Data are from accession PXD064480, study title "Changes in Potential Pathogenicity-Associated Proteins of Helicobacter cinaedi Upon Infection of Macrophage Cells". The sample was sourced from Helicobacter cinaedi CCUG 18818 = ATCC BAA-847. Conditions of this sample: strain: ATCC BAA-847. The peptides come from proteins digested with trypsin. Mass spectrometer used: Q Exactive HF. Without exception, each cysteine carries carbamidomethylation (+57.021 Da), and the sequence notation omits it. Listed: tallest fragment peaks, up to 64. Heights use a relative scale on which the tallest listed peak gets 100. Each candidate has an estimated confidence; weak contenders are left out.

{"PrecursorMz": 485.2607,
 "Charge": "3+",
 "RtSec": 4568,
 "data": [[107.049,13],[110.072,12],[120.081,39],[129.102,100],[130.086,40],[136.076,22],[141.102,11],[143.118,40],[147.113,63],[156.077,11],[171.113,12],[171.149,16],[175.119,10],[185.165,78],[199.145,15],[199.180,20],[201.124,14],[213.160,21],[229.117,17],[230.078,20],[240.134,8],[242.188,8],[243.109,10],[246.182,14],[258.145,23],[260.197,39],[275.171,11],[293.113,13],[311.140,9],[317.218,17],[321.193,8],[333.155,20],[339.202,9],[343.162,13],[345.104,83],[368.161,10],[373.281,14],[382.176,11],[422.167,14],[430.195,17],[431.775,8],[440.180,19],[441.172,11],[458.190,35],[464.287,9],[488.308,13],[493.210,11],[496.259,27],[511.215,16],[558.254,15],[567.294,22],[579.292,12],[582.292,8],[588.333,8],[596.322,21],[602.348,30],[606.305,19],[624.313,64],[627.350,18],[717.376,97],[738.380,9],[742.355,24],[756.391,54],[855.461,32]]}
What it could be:
1. KYFGAGIDNDIIK: very high
Mods: none
Elemental formula: C67H104N16O20
Protein match: 2-isopropylmalate synthase (leuA, A0AAI8MPV0)
Protein's organism: Helicobacter cinaedi
Precursor neutral mass: 1452.760 Da
Order not fixed by the main ion series: K1-G4
Peak annotations: immonium F = 120.081, y(1)-H2O = 129.102, y(1)-NH3 = 130.086, immonium Y = 136.076, y(1) = 147.113, y(2)-H2O = 242.188, y(2) = 260.197, int FGAG = 333.155, int IDN = 343.162, int DND = 345.104, int YFG = 368.161, y(3) = 373.281, int IDND = 458.190, y(4) = 488.308, b(4) = 496.259, b(5) = 567.294, a(6) = 596.322, y(5) = 602.348, b(6)-H2O = 606.305, b(6) = 624.313, y(6) = 717.376